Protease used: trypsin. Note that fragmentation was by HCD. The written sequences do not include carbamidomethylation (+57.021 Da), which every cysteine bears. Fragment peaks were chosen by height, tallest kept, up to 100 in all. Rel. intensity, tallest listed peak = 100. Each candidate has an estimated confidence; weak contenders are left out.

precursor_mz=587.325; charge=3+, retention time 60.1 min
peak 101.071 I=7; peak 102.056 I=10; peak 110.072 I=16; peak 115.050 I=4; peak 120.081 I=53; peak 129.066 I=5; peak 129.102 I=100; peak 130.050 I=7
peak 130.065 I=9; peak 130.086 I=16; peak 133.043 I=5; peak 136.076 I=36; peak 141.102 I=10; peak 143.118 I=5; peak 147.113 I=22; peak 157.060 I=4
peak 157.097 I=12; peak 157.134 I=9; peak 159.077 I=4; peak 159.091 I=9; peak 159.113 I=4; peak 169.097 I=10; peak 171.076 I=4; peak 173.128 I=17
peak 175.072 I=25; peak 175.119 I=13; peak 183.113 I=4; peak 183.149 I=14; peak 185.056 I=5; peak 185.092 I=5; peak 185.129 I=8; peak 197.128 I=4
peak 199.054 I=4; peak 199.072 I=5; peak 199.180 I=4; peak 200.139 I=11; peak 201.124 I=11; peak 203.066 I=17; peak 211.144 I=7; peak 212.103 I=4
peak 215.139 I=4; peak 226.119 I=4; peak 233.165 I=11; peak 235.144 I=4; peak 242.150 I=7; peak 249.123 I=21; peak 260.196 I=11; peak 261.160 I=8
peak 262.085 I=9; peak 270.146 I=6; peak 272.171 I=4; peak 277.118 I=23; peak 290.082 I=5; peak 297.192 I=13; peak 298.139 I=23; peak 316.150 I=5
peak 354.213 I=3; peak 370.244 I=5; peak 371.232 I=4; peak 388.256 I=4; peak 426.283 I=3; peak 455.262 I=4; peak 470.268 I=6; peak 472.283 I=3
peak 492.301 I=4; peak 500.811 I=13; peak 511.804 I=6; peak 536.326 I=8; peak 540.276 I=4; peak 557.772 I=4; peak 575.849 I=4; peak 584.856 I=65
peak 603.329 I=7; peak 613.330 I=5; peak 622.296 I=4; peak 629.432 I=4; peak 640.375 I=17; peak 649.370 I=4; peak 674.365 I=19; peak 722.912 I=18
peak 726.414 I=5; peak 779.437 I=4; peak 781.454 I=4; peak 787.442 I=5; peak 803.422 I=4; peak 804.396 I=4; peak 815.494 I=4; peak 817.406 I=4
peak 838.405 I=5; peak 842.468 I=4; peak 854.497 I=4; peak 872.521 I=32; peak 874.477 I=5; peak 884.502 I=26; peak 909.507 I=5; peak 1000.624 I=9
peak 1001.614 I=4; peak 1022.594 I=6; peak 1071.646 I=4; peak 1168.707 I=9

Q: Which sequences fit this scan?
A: DSIFEPAKGGEKLQIK [confident, 99%]

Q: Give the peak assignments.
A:
101.071 immonium Q
102.056 immonium E
120.081 immonium F
129.102 y1-H2O+
130.086 y1-NH3+
147.113 y1+
175.072 a2+
185.056 b2-H2O+
203.066 b2+
260.196 y2+
297.192 PAK internal
298.139 b3-H2O+
316.150 b3+
354.213 PAKG internal
370.244 y3-H2O+
371.232 y3-NH3+
388.256 y3+
492.301 y9-NH3++
500.811 y9++
536.326 y10++
540.276 PAKGGE internal
575.849 y11-H2O++
584.856 y11++
629.432 y5+
640.375 y12-H2O++
649.370 y12++
722.912 y13++
815.494 y7+
872.521 y8+
1000.624 y9+
1071.646 y10+
1168.707 y11+

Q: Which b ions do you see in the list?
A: b2 and b3.